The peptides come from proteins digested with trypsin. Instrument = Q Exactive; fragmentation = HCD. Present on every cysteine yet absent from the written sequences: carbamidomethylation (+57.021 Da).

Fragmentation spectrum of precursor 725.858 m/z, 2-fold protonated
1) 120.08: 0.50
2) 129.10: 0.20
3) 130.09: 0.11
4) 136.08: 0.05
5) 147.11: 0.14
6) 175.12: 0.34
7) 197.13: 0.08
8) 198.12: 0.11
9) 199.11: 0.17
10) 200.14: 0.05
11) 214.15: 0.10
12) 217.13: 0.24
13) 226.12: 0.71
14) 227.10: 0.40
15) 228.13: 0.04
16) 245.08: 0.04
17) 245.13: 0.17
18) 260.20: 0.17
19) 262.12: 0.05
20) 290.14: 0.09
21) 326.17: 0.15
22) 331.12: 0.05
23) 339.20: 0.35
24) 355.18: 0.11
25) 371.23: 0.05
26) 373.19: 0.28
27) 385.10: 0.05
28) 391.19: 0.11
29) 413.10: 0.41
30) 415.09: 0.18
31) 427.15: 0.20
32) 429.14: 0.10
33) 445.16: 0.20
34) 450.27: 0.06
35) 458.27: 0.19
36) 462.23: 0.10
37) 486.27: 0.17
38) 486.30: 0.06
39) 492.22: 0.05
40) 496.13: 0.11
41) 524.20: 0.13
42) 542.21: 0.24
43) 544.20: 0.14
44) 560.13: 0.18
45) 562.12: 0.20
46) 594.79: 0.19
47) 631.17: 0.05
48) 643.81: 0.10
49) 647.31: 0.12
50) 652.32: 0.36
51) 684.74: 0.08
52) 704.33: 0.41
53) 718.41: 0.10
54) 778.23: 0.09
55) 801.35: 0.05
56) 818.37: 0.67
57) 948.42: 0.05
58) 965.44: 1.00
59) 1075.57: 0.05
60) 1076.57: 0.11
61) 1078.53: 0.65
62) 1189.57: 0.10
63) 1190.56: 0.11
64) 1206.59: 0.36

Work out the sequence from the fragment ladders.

Since the precursor at m/z 725.858 has charge 2+, its neutral mass is 1449.701 Da.

The y series goes from the C-terminus, and its starting value is water plus a proton (19.018):
y1 175.12: +156.10 = R
y2 290.14: +115.02 = D
y3 391.19: +101.05 = T
y4 462.23: +71.04 = A
y6 647.31: +185.08 = possibly A + N, or G + Q (order not shown)
y7 704.33: +57.02 = G
y8 818.37: +114.04 = N
y9 965.44: +147.07 = F
y10 1078.53: +113.09 = L/I
y11 1206.59: +128.06 = Q
Between the last y ion and the whole peptide (MH+): 244.12 = possibly F + P, or L/I + M (order not shown)

The b ions, taken from the N-terminus, build up from a proton (1.007):
b2 245.13: +244.12 = possibly F + P, or L/I + M (order not shown)
b3 373.19: +128.06 = Q
b4 486.27: +113.08 = L/I

Partial sequence: <244.12>QLFNG<185.08>ATDR. Mass does not tell L from I, so L stands for either.

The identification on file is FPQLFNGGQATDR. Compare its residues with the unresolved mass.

Gap 244.12 -> FP (244.121)
Gap 185.08 -> GQ (185.080)
Its calculated mass is 1449.700 Da, and the precursor gives 1449.701.

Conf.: 0.99
Peak annotations:
- 175.12: y1
- 290.14: y2
- 391.19: y3
- 462.23: y4
- 647.31: y6
- 704.33: y7
- 818.37: y8
- 965.44: y9
- 1078.53: y10
- 1206.59: y11
- 652.32: y12++
- 245.13: b2
- 373.19: b3
- 486.27: b4
- 801.35: y8-NH3
- 948.42: y9-NH3
- 1189.57: y11-NH3
- 594.79: y11-H2O++
- 643.81: y12-NH3++
- 355.18: b3-H2O
- 217.13: a2
- 458.27: a4
- 198.12: int. PQ-CO
- 226.12: int. PQ
- 262.12: int. FN
- 339.20: int. PQL
- 120.08: immonium F